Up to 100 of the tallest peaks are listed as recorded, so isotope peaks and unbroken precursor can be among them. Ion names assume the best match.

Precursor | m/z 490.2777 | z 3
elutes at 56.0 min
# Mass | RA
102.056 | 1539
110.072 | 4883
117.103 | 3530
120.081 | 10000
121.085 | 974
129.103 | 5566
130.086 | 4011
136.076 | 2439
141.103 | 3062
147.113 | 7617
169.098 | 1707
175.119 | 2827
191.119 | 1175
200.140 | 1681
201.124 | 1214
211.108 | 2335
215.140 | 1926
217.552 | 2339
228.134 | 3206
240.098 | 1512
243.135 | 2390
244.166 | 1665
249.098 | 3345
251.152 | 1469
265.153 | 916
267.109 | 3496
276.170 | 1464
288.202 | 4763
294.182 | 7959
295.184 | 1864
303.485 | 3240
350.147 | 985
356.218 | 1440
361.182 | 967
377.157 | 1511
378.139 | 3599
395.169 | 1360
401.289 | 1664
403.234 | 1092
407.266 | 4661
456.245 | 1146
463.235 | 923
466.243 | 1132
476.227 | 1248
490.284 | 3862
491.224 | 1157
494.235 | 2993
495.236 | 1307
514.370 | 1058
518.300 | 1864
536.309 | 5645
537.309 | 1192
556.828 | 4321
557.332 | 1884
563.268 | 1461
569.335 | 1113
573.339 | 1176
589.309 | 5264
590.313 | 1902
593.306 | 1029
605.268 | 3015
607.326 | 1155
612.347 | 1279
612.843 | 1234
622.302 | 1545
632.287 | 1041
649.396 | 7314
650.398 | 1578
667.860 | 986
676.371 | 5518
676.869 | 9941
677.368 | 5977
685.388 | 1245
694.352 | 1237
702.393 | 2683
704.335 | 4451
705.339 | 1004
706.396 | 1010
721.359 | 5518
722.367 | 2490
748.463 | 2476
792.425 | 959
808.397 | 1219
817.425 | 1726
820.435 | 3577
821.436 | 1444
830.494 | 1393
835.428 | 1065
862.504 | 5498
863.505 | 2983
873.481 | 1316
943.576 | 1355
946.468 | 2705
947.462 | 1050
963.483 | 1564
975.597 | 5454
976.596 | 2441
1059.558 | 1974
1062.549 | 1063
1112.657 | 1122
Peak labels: {"147.113": "y1", "294.182": "y2", "407.266": "y3", "536.309": "y4", "649.396": "y5", "748.463": "y6", "862.504": "y7", "975.597": "y8", "1112.657": "y9", "556.828": "y9²⁺", "685.388": "y11²⁺", "228.134": "b2", "494.235": "b4", "607.326": "b5", "721.359": "b6", "361.182": "b6²⁺", "820.435": "b7", "1062.549": "b9", "129.103": "y1-H2O", "130.086": "y1-NH3", "276.170": "y2-H2O", "518.300": "y4-H2O", "612.347": "y10-H2O²⁺", "676.371": "y11-H2O²⁺", "676.869": "y11-NH3²⁺", "211.108": "b2-NH3", "476.227": "b4-H2O", "589.309": "b5-H2O", "704.335": "b6-NH3", "200.140": "a2", "466.243": "a4", "215.140": "internal LE-CO", "243.135": "internal LE", "249.098": "internal EH-H2O", "251.152": "internal HL", "267.109": "internal EH", "356.218": "internal LEL", "377.157": "internal QEH-H2O", "395.169": "internal QEH", "456.245": "internal NVLE", "102.056": "imm(E)", "110.072": "imm(H)", "120.081": "imm(F)", "121.085": "imm(F) iso1", "295.184": "y2 iso1", "495.236": "b4 iso1", "537.309": "y4 iso1", "557.332": "y9²⁺ iso1", "590.313": "b5-H2O iso1", "612.843": "y10-H2O²⁺ iso1", "650.398": "y5 iso1", "677.368": "y11-NH3²⁺ iso1", "705.339": "b6-NH3 iso1", "722.367": "b6 iso1", "821.436": "b7 iso1", "863.505": "y7 iso1", "976.596": "y8 iso1"}
Possible identities:
  VQEHLNVLELFK (99%)
Chemical formula: C68H109N17O19
Calculated mass: 1467.8086 Da
Matched intensity: 70%
Backbone bonds with an ion: 11 of 11
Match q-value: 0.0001
From protein: Rough deal protein (rod, O96695)
Location: 902-913
Taxon: Drosophila melanogaster
Measured neutral mass: 1467.811 Da
Residues the ladder does not order: none

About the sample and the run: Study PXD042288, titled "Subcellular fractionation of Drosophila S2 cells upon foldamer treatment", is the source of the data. The sample was prepared from Drosophila melanogaster. Sample conditions: material: cultured cells; medium: Schneider's Drosophila medium; time: 48 h. Proteolysis was carried out with trypsin. Fragment spectra were generated by HCD and measured on Q Exactive HF.